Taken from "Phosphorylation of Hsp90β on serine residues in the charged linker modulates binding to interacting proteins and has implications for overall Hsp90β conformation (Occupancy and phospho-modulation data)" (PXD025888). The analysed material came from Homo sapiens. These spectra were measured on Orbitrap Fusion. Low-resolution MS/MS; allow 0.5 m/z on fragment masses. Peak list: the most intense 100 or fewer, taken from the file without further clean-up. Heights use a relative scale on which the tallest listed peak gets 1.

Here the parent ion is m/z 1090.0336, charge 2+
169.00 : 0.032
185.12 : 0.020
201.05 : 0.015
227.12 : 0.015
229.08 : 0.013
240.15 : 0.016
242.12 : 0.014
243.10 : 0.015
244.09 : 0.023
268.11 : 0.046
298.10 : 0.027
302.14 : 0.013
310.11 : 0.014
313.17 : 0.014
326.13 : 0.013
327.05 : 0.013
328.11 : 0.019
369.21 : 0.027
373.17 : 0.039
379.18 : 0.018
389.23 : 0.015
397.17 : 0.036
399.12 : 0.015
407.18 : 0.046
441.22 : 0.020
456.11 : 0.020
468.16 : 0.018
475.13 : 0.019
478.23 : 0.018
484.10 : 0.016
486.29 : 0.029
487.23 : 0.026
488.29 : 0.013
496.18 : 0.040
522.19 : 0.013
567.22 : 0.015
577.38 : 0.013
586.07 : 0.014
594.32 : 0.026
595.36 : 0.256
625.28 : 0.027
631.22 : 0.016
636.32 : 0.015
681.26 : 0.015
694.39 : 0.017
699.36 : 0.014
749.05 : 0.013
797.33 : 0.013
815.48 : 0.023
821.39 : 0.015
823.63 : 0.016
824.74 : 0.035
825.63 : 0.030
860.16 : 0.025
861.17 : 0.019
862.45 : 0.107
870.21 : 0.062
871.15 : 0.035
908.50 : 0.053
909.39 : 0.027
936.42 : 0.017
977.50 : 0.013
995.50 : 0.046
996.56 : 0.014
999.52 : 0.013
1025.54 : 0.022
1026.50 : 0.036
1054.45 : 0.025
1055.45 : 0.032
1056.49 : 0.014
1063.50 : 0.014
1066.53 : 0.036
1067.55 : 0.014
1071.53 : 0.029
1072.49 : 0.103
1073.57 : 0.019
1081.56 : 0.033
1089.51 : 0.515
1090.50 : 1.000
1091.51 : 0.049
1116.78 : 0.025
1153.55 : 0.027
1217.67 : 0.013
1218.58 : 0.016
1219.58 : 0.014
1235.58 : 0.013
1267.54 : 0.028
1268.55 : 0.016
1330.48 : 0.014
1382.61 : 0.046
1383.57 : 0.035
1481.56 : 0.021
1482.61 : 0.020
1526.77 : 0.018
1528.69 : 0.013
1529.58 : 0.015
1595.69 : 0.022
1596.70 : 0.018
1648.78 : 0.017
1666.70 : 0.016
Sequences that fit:
1. PAETNANVDNSASPSVAQLAGR(+10.01) | near certain
Mods: a heavy SILAC label on R22
Calculated mass: 2178.0541 Da
Precursor error: -0.6 ppm
Organism: Homo sapiens
Precursor neutral mass: 2178.053 Da
Ions assigned: 908.50 y9, 995.50 y10, 1382.61 y14, 496.18 b5-17, 1066.53 y11, 1026.50 b10, 1383.57 y14 13C, 169.00 b2, 1267.54 y13, 1153.55 y12, 625.28 y6, 298.10 b3, 909.39 y9 13C, 1595.69 y16, 1481.56 y15, 185.12 y1, 1482.61 y15 13C, 1596.70 y16 13C, 1648.78 y17-18, 1268.55 y13 13C, 1666.70 y17, 567.22 b6-17, 681.26 b7-17, 399.12 b4, 242.12 y2, 996.56 y10 13C, 313.17 y3, 1067.55 y11 13C, 977.50 y10-18, 577.38 y12^2, 797.33 b8